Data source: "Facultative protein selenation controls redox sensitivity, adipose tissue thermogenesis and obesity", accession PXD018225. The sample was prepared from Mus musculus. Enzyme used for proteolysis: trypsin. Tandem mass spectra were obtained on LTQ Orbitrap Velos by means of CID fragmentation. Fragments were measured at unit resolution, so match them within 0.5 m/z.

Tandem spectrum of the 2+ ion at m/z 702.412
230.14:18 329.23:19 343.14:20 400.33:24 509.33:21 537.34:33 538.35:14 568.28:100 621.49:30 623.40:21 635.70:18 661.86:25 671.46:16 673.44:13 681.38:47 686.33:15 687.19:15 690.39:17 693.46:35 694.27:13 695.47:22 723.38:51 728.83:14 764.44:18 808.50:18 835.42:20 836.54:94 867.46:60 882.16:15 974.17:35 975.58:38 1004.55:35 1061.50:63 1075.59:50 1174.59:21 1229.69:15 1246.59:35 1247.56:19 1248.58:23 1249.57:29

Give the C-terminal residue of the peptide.
R = arginine.

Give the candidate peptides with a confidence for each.
[TMT6plex]-LGHWLPAAPGR
Conf.: very high, 99%
Competing matches: none close

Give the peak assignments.
329.23 y3
343.14 b1
400.33 b2 or y4
509.33 a3
537.34 b3
538.35 b3 iso1
568.28 y6
681.38 y7
693.46 prec-H2O++
695.47 a4
723.38 b4
808.50 a5
836.54 b5
867.46 y8
1004.55 y9
1061.50 y10
1075.59 b8
1229.69 b10

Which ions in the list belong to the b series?
b1, b3, b4, b5, b8 and b10.